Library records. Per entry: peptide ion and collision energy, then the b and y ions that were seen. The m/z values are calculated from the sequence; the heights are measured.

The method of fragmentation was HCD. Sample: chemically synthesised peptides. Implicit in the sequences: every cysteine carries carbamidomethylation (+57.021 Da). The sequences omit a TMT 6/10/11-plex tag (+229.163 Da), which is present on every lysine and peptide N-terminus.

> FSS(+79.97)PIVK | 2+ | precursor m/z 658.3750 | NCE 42
376.276, 100.0 [y1]
377.239, 41.0 [b1]
464.271, 22.0 [b2]
475.344, 52.0 [y2]
588.428, 7.0 [y3]
685.481, 55.0 [y4]

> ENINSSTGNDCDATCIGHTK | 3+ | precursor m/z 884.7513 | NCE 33
307.695, 22.0 [y3^2]
336.206, 20.0 [y4^2]
359.213, 12.0 [b1]
376.276, 35.0 [y1]
392.748, 11.0 [y5^2]
472.763, 19.0 [y6^2]
473.256, 19.0 [b2]
477.323, 66.0 [y2]
523.287, 22.0 [y7^2]
558.805, 29.0 [y8^2]
586.340, 26.0 [b3]
614.382, 31.0 [y3]
616.319, 4.0 [y9^2]
671.404, 100.0 [y4]
696.334, 21.0 [y10^2]
700.383, 31.0 [b4]
753.848, 7.0 [y11^2]
784.488, 28.0 [y5]
787.415, 23.0 [b5]
810.869, 3.0 [y12^2]
839.380, 6.0 [y13^2]
874.447, 26.0 [b6]
889.904, 6.0 [y14^2]
933.420, 4.0 [y15^2]
944.518, 23.0 [y6]
975.494, 21.0 [b7]
1032.516, 9.0 [b8]
1033.957, 3.0 [y17^2]
1045.566, 16.0 [y7]
1088.465, 4.0 [b18^2]
1116.603, 7.0 [y8]
1138.989, 3.0 [b19^2]
1146.559, 11.0 [b9]
1147.521, 8.0 [y19^2]
1231.630, 5.0 [y9]
1261.586, 13.0 [b10]
1391.661, 2.0 [y10]
1421.616, 2.0 [b11]
1536.643, 8.0 [b12]
1607.681, 3.0 [b13]
1708.728, 2.0 [b14]

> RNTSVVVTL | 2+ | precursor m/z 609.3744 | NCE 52
132.102, 36.0 [y1]
233.150, 39.0 [y2]
344.701, 100.0 [b4^2]
386.271, 31.0 [b1]
394.235, 37.0 [b5^2]
443.769, 9.0 [b6^2]
493.303, 1.0 [b7^2]
500.314, 6.0 [b2]
601.362, 10.0 [b3]
688.394, 53.0 [b4]
718.435, 1.0 [y7]
787.462, 35.0 [b5]
886.531, 7.0 [b6]

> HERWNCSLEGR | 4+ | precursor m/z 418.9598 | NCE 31
175.119, 18.0 [y1]
184.118, 6.0 [b1^2]
232.140, 52.0 [y2]
237.637, 2.0 [y4^2]
248.639, 1.0 [b2^2]
318.170, 15.0 [b5^3]
326.690, 11.0 [b3^2]
361.183, 100.0 [y3]
367.229, 5.0 [b1]
371.513, 6.0 [b6^3]
419.730, 8.0 [b4^2]
474.267, 47.0 [y4]
476.751, 81.0 [b5^2]
496.272, 3.0 [b2]
556.766, 29.0 [b6^2]
561.299, 15.0 [y5]
589.280, 1.0 [y9^2]
600.283, 29.0 [b7^2]
656.825, 3.0 [b8^2]
721.330, 1.0 [y6]
952.495, 1.0 [b5]

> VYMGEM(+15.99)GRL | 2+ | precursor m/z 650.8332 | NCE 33
132.102, 4.0 [y1]
288.203, 3.0 [y2]
329.239, 100.0 [b1]
345.224, 13.0 [y3]
492.260, 9.0 [y4]
492.302, 27.0 [b2]
585.286, 39.0 [b8^2]
621.302, 8.0 [y5]
623.342, 36.0 [b3]
678.324, 10.0 [y6]
680.364, 17.0 [b4]
809.406, 65.0 [b5]
956.442, 8.0 [b6]
972.428, 25.0 [y8]
1013.463, 5.0 [b7]

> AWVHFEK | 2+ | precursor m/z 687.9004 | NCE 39
301.207, 32.0 [b1]
376.276, 100.0 [y1]
395.226, 6.0 [y4^2]
487.287, 33.0 [b2]
505.318, 14.0 [y2]
537.800, 1.0 [y6^2]
586.355, 22.0 [b3]
652.387, 22.0 [y3]
723.414, 11.0 [b4]
789.446, 20.0 [y4]
870.482, 3.0 [b5]
888.514, 5.0 [y5]
1074.593, 3.0 [y6]

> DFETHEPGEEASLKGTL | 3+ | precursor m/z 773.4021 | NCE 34
132.102, 2.0 [y1]
233.150, 2.0 [y2]
345.197, 33.0 [b1]
430.211, 60.0 [b5^2]
492.266, 17.0 [b2]
494.732, 54.0 [b6^2]
543.259, 13.0 [b7^2]
571.769, 6.0 [b8^2]
621.308, 67.0 [b3]
636.291, 8.0 [b9^2]
647.429, 37.0 [y4]
665.874, 13.0 [y11^2]
700.812, 6.0 [b10^2]
722.356, 100.0 [b4]
736.331, 3.0 [b11^2]
760.513, 17.0 [y5]
779.847, 2.0 [b12^2]
847.545, 28.0 [y6]
859.415, 27.0 [b5]
918.582, 20.0 [y7]
988.457, 28.0 [b6]
1047.625, 13.0 [y8]
1176.667, 3.0 [y9]
1233.689, 8.0 [y10]
1330.742, 23.0 [y11]
1459.784, 2.0 [y12]

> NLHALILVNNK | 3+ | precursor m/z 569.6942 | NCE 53
297.682, 88.0 [b3^2]
333.200, 30.0 [b4^2]
344.213, 47.0 [b1]
376.276, 8.0 [y1]
389.742, 2.0 [b5^2]
457.297, 100.0 [b2]
490.319, 6.0 [y2]
594.356, 18.0 [b3]
604.362, 6.0 [y3]
665.393, 10.0 [b4]
666.404, 3.0 [b10^2]
703.430, 2.0 [y4]
778.477, 2.0 [b5]

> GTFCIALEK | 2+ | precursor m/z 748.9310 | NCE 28
287.192, 23.0 [b1]
376.276, 100.0 [y1]
388.239, 34.0 [b2]
505.318, 48.0 [y2]
535.308, 35.0 [b3]
618.402, 48.0 [y3]
689.440, 87.0 [y4]
695.338, 52.0 [b4]
802.524, 35.0 [y5]
808.422, 52.0 [b5]
879.460, 53.0 [b6]
962.554, 31.0 [y6]
992.544, 33.0 [b7]
1109.623, 15.0 [y7]
1121.586, 49.0 [b8]
1210.670, 9.0 [y8]

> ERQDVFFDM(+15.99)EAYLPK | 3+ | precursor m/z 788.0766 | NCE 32
237.168, 7.0 [y2^2]
293.710, 2.0 [y3^2]
359.213, 1.0 [b1]
376.276, 11.0 [y1]
379.703, 16.0 [b4^2]
429.238, 2.0 [b5^2]
473.328, 100.0 [y2]
502.772, 5.0 [b6^2]
576.306, 4.0 [b7^2]
586.413, 19.0 [y3]
633.819, 43.0 [b8^2]
707.337, 5.0 [b9^2]
749.476, 17.0 [y4]
771.858, 16.0 [b10^2]
807.377, 19.0 [b11^2]
820.513, 8.0 [y5]
888.909, 13.0 [b12^2]
945.451, 5.0 [b13^2]
949.556, 3.0 [y6]
1004.536, 3.0 [b6]
1096.591, 3.0 [y7]
1151.605, 2.0 [b7]
1266.632, 3.0 [b8]